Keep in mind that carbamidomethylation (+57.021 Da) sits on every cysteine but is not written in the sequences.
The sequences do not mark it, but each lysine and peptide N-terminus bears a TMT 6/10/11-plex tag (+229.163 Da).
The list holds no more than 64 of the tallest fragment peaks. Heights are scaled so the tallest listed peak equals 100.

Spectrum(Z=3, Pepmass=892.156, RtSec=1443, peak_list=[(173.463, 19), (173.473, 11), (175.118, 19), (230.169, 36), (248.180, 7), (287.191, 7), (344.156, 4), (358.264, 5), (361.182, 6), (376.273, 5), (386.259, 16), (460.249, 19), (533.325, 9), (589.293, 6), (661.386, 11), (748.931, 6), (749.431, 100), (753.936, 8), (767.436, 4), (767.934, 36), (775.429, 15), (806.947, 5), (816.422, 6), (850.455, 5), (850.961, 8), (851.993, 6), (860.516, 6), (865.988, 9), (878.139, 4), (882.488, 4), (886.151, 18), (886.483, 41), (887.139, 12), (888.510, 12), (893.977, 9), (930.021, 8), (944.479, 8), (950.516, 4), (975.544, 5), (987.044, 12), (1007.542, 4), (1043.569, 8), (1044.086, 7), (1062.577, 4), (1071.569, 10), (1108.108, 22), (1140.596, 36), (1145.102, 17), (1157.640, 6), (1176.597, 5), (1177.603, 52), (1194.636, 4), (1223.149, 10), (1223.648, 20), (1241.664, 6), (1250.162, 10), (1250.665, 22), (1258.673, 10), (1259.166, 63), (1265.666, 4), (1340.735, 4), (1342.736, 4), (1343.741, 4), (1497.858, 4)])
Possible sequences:
#1 GVFQNLSSDKPVQNLEVGER (confidence 99%)
Modifications: only the fixed ones
Chemical formula: C111[13C]8H194N30[15N]2O37
From protein: Sulfite reductase [NADPH] subunit beta (CTHT_0039450, G0S4A2)
Location: 431-450
Measured neutral mass: 2673.446 Da
Residues the ladder does not order: P11-V12, G18-E19
Ions assigned: 175.118 (y1+), 230.169 (whole tag), 287.191 (b1+), 344.156 (y3-NH3+), 358.264 (a2+), 361.182 (y3+), 386.259 (b2+), 460.249 (y4+), 533.325 (b3+), 589.293 (y5+), 661.386 (b4+), 749.431 (y11++), 767.934 (b10++), 775.429 (b5+), 806.947 (y12++), 816.422 (y7+), 850.455 (y13++), 850.961 (y13++ isotope), 860.516 (a6+), 865.988 (b12++), 886.151 (parent-H2O+++), 886.483 (parent-NH3+++), 888.510 (b6+), 893.977 (y14++), 930.021 (b13++), 944.479 (y8+), 950.516 (y15++), 975.544 (b7+), 987.044 (b14++), 1007.542 (y16++), 1062.577 (b8+), 1071.569 (y17++), 1108.108 (b16++), 1140.596 (y10+), 1145.102 (y18++), 1157.640 (b17++), 1177.603 (b9+), 1194.636 (y19++), 1241.664 (b19-H2O++), 1250.665 (b19++), 1497.858 (y11+)

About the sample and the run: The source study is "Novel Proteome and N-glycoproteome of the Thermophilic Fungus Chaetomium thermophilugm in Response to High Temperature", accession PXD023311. Sampled organism(s): Thermochaetoides thermophila. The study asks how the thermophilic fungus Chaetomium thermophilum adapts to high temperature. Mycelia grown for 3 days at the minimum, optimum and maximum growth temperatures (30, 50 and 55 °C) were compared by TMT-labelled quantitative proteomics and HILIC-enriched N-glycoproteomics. Sample details: strain: CGMCC 3.17990; material: mycelium; medium: CCM medium; time: 3 days growth; temperature: 30, 50 and 55 °C mixed in one TMT set; fraction: 6. Cleavage enzyme: trypsin. Fragment spectra were generated by HCD and measured on Q Exactive Plus.